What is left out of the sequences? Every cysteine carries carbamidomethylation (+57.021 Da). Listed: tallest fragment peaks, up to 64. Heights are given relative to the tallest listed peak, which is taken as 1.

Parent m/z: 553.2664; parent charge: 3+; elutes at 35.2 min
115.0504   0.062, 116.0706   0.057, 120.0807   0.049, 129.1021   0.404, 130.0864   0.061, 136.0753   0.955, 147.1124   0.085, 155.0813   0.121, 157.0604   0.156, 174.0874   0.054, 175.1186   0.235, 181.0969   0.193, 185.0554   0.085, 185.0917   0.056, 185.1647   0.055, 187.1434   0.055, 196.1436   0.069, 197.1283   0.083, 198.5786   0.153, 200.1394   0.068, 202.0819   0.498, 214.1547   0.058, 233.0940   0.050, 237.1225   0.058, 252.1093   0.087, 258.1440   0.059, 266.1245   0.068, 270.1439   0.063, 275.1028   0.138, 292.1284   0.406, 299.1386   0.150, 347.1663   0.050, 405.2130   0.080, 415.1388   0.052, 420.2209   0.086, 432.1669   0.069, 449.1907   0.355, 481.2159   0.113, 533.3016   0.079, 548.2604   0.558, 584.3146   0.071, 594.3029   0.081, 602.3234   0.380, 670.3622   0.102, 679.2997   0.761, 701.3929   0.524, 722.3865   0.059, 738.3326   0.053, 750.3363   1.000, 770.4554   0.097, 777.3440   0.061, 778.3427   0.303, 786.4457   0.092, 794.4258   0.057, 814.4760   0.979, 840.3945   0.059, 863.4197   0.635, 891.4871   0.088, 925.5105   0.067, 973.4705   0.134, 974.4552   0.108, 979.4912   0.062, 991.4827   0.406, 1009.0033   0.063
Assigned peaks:
ion	m/z
a_2	174.0874
y_1	175.1186
b_2-NH3	185.0554
b_2	202.0819
int. NH	252.1093
int. HQ	266.1245
y_3-NH3	432.1669
y_3	449.1907
int. TNHQ	481.2159
y_4	548.2604
y_5	679.2997
y_6	750.3363
b_7-NH3	778.3427
y_7	863.4197
y_8-NH3	974.4552
b_9	979.4912
y_8	991.4827
Possible identities: {"SNLTNHQLAMVCNR": "confident"}
Elemental formula: C66H112N24O22S2; Theoretical neutral mass: 1656.7824 Da; Error: -3.1 ppm; Bond coverage: 8 of 13; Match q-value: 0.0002; Protein: Calcium-transporting ATPase (SMA1, Q27779); Protein's organism: Schistosoma mansoni; Residues whose order the peaks leave open: S1-N2, L3-H6, C12-N13

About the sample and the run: The sample analysed here came from Schistosoma mansoni. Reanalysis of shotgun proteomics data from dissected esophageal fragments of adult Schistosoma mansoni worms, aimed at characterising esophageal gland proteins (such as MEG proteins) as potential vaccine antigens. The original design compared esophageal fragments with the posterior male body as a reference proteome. Experimental condition: material: esophageal fragment of adult worm; time: adult, 45 days after mouse infection. The proteins underwent trypsin digestion. Spectra were acquired on Q Exactive HF.